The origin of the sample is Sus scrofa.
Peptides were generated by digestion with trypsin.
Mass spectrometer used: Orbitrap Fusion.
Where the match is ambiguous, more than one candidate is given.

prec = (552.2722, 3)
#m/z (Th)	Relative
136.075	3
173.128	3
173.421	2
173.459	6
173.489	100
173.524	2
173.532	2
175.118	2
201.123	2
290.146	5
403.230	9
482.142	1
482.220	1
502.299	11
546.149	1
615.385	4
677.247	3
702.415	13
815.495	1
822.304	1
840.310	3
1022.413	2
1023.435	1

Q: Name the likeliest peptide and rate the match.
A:
1. LSC(+58.01)AEDYLSLVLN(+0.98)R (0.99)

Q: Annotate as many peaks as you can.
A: Y immonium (136.08), a2 (173.13), y1 (175.12), b2 (201.12), y2 (290.15), y3 (403.23), y4 (502.30), y5 (615.39), b6 (677.25), y6 (702.42), y7 (815.50), b7-H2O (822.30), b7 (840.31), b9-H2O (1022.41)

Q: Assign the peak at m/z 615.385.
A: The ion y5 accounts for m/z 615.385: the last 5 residues (LVLNR), charge 1+.